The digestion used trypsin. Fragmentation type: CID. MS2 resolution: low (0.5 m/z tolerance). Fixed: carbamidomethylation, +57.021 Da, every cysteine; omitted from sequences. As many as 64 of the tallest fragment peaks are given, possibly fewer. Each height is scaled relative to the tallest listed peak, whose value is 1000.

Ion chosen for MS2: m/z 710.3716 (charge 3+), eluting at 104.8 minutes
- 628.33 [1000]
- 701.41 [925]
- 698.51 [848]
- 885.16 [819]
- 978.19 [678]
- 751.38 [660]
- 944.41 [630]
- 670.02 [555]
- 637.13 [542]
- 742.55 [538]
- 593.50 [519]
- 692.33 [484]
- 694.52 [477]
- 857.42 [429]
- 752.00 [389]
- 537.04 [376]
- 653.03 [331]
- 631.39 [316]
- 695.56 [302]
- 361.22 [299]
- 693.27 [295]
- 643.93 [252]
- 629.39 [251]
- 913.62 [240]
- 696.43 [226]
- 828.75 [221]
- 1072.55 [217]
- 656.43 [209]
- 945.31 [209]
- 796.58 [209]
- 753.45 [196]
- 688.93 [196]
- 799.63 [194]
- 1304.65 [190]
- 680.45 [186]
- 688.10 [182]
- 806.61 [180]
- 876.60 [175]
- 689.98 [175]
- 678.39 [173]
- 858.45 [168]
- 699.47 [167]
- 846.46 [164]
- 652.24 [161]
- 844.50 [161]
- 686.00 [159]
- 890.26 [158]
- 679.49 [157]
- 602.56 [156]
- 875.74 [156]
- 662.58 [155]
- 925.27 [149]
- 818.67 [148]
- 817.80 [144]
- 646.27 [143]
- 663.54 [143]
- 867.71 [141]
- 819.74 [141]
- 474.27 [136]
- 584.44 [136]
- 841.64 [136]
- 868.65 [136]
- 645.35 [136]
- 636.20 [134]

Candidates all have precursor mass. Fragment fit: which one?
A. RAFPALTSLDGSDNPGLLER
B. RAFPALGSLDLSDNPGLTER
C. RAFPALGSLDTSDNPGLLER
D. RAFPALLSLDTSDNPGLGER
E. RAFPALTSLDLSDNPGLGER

Final answer: E, RAFPALTSLDLSDNPGLGER. A count of matched b and y ions gives 7 for A, 4 for B, 4 for C, 17 for D and 19 for E.

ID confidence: 0.99
Fragment matches: [(628.33, "y6+"), (885.16, "b17++"), (978.19, "b19++"), (751.38, "b14++"), (944.41, "y9+"), (637.13, "b12++"), (742.55, "y7+ or b14-H2O++"), (593.50, "b11++"), (694.52, "b13++"), (857.42, "y8+"), (537.04, "b10++"), (361.22, "y3+"), (629.39, "y6+ isotope"), (913.62, "b18++"), (1072.55, "b10+"), (656.43, "b6+"), (945.31, "y9+ isotope"), (858.45, "y8+ isotope"), (844.50, "b8+"), (474.27, "y4+"), (584.44, "b11-H2O++")]